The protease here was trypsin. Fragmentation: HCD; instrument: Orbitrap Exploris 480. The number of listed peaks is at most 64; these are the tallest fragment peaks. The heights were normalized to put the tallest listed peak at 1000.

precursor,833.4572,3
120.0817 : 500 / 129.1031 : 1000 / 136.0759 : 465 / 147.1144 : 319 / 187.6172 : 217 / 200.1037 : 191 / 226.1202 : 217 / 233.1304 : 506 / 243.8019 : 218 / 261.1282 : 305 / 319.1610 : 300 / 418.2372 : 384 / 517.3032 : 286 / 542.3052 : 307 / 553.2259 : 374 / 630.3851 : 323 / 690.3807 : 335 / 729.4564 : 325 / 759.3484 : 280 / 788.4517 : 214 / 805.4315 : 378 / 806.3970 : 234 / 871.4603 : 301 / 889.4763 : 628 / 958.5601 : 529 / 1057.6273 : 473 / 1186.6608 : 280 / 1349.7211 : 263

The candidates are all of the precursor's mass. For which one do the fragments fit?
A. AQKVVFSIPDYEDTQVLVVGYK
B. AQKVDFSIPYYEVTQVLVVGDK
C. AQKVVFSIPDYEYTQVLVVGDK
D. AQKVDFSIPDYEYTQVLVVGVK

Option B: AQKVDFSIPYYEVTQVLVVGDK. b and y ions matched to peaks: 2 for A, 13 for B, 8 for C and 4 for D.

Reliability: fairly confident
Labelled peaks: 120.0817 = immonium F, 129.1031 = y1-H2O, 136.0759 = immonium Y, 147.1144 = y1, 200.1037 = b2, 319.1610 = y3, 418.2372 = y4, 517.3032 = y5, 630.3851 = y6, 729.4564 = y7, 805.4315 = y14^2, 871.4603 = b8-H2O, 889.4763 = b8, 958.5601 = y9, 1057.6273 = y10, 1186.6608 = y11, 1349.7211 = y12